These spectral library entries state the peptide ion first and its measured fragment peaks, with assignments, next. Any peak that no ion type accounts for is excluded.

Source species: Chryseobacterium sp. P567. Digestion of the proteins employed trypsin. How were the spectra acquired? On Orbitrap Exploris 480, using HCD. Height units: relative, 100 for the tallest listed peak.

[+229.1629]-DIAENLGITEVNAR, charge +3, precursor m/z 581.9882
112.087|1 [immonium R-NH3]; 143.118|12 [LG-CO internal]; 158.092|5 [y1-NH3]; 171.113|3 [LG internal]; 175.119|13 [y1]; 186.088|2 [NA internal]; 187.145|2 [IT-CO internal]; 197.129|2 [IT-H2O internal]; 200.140|3 [NL-CO internal]; 201.088|2 [AE internal];
203.103|6 [TE-CO internal]; 213.087|3 [TE-H2O internal]; 214.119|2 [VN internal]; 215.139|3 [IT internal]; 226.082|5 [EN-H2O internal]; 228.134|3 [NL internal]; 229.130|4 [y2-NH3]; 230.170|4 [tag ion]; 231.097|10 [TE internal]; 244.093|7 [EN internal];
246.156|5 [y2]; 254.150|3 [GIT-H2O internal]; 272.160|2 [GIT internal]; 285.156|2 [NLG internal]; 312.156|2 [TEV-H2O internal]; 315.131|2 [AEN internal]; 330.167|2 [TEV internal]; 343.173|7 [y3-NH3]; 345.198|11 [b1]; 360.199|11 [y3];
401.203|1 [GITE internal]; 430.286|6 [a2]; 442.242|4 [y4-NH3]; 444.210|1 [TEVN internal]; 458.281|26 [b2]; 459.267|34 [y4]; 501.324|3 [a3]; 529.318|44 [b3]; 570.299|4 [y5-H2O]; 571.287|1 [y5-NH3];
588.310|27 [y5]; 630.365|5 [a4]; 658.361|55 [b4]; 671.344|3 [y6-H2O]; 672.329|2 [y6-NH3]; 689.357|94 [y6]; 744.408|13 [a5]; 754.393|5 [b5-H2O]; 755.379|2 [b5-NH3]; 772.403|100 [b5];
802.440|19 [y7]; 841.450|4 [y8-H2O]; 842.440|2 [y8-NH3]; 857.494|4 [a6]; 859.462|59 [y8]; 885.486|11 [b6]; 914.516|1 [a7]; 924.496|1 [b7-H2O]; 925.481|11 [b7-NH3]; 942.508|41 [b7];
972.545|4 [y9]
Confidence: 99%

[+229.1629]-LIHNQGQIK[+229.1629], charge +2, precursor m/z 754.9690
110.071|13 [immonium H]; 230.170|95 [tag ion]; 251.150|8 [IH internal]; 252.109|7 [HN internal]; 315.259|34 [a1]; 343.254|100 [b1]; 365.193|2 [IHN internal]; 376.276|57 [y1]; 380.168|2 [HNQ internal]; 428.189|2 [NQGQ internal];
428.343|19 [a2]; 446.763|3 [b6²⁺]; 456.338|77 [b2]; 489.360|25 [y2]; 510.790|5 [b7²⁺]; 518.791|3 [y7-NH3²⁺]; 527.303|22 [y7²⁺]; 565.402|13 [a3]; 583.846|10 [y8²⁺]; 593.397|36 [b3];
600.393|3 [y3-NH3]; 617.418|10 [y3]; 674.439|49 [y4]; 679.444|6 [a4]; 707.440|27 [b4]; 745.963|10 [precursor-H2O²⁺]; 746.456|50 [precursor-NH3²⁺]; 785.471|11 [y5-NH3]; 802.497|30 [y5]; 807.503|6 [a5];
835.496|19 [b5]; 892.521|7 [b6]; 899.508|9 [y6-NH3]; 916.540|63 [y6]; 992.587|6 [a7]; 1020.577|24 [b7]; 1036.572|7 [y7-NH3]; 1053.599|78 [y7]; 1105.668|5 [a8]; 1133.660|15 [b8];
1149.656|4 [y8-NH3]; 1166.685|34 [y8]
Confidence: 99%